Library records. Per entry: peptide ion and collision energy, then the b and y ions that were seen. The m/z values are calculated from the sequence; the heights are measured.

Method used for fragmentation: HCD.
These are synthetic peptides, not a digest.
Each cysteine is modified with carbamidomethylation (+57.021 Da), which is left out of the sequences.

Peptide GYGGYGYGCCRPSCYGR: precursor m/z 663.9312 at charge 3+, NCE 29
175.119	2	y(1)
221.092	11	b(2)
278.114	5	b(3)
335.135	5	b(4)
498.198	2	b(5)
528.229	2	y(8)++
608.244	3	y(9)++
636.755	23	y(10)++
718.283	15	b(7)
739.319	4	y(6)
746.798	67	y(12)++
828.329	20	y(13)++
856.840	23	y(14)++
885.351	100	y(15)++

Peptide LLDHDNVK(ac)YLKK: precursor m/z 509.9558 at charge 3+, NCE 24
147.113	5	y(1)
227.175	10	b(2)
275.208	4	y(2)
276.181	2	y(4)++
342.202	2	b(3)
354.669	2	b(6)++
361.234	4	y(5)++
388.292	4	y(3)
410.768	3	y(6)++
467.790	2	y(7)++
489.256	4	b(8)++
525.303	3	y(8)++
551.355	16	y(4)
570.788	1	b(9)++
593.833	21	y(9)++
651.346	100	y(10)++
707.888	45	y(11)++
721.461	11	y(5)
807.400	5	b(7)
934.572	1	y(7)
977.505	2	b(8)
1049.599	2	y(8)
1140.568	2	b(9)
1253.652	2	b(10)

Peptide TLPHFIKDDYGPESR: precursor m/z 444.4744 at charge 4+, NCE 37
175.119	37	y(1)
215.139	20	b(2)
244.627	51	y(4)++
262.151	100	y(2)
273.138	8	y(5)++
391.194	67	y(3)
488.246	87	y(4)
488.569	4	y(12)+++
533.744	15	y(9)++
545.268	99	y(5)
590.286	4	y(10)++
596.319	4	b(5)
663.820	4	y(11)++
708.331	53	y(6)
732.349	4	y(12)++
757.370	3	b(13)++
823.358	24	y(7)
938.385	32	y(8)
1066.480	18	y(9)
1179.564	9	y(10)

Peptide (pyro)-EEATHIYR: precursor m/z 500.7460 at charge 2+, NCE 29
175.119	28	y(1)
241.082	10	b(2)
294.666	93	y(4)++
312.119	16	b(3)
338.182	94	y(2)
345.190	48	y(5)++
380.709	31	y(6)++
413.167	13	b(4)
445.230	3	y(7)++
451.266	100	y(3)
550.226	56	b(5)
588.325	82	y(4)
663.310	21	b(6)
689.373	24	y(5)
760.410	9	y(6)
826.373	8	b(7)